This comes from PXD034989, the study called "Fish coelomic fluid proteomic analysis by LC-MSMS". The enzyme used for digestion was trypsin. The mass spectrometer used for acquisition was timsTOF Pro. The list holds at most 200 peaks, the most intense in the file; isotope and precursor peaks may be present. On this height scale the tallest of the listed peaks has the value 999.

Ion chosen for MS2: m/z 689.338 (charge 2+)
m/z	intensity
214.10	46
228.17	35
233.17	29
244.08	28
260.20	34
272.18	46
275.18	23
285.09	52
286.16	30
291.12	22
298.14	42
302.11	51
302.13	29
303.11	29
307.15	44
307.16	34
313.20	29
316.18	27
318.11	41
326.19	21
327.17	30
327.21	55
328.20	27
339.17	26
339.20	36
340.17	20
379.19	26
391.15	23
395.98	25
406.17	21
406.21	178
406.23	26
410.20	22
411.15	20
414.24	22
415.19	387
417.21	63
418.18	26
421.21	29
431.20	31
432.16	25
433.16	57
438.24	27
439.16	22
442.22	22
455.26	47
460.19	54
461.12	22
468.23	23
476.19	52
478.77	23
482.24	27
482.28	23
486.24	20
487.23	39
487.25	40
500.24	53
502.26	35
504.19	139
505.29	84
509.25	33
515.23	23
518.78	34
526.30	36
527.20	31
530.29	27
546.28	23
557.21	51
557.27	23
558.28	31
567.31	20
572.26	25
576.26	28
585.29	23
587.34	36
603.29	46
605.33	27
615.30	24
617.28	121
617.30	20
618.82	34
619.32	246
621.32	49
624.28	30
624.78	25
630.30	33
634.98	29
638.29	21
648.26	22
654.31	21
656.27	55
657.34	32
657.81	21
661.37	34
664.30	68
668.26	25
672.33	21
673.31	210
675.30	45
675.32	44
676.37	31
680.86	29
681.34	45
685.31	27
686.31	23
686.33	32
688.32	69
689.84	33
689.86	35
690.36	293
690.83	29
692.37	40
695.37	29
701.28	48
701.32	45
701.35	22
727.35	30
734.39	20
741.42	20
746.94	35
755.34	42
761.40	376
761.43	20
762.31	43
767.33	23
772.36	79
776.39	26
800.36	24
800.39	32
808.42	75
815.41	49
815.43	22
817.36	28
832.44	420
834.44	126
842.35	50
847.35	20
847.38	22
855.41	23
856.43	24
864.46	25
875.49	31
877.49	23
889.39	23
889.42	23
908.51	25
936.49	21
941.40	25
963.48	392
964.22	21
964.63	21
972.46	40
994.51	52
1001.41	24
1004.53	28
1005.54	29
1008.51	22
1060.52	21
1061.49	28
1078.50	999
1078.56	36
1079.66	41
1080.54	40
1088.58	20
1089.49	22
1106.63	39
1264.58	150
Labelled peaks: a2 (272.18), y2 (307.15), internal-DMA (318.11), y3 (406.21), b3 (415.19), internal-WDM (433.16), y9(2+) (482.24), internal-WDMA (504.19), y4 (505.29), b5 (617.28), y5 (619.32), y11-17(2+) (624.28), y11-17(2+) iso1 (624.78), y7 (761.40), y8-17 (815.41), y8 (832.44), y9 (963.48), b9 (972.46), y10-17 (1061.49), y10 (1078.50), y11 (1264.58)
Possible peptides:
- IWDMAAANVVC(cam)K (99%)
Formula: C60H96N16O17S2
Intensity explained: 43%
Protein match: trypsin (cfi, A0A8D0DBK5)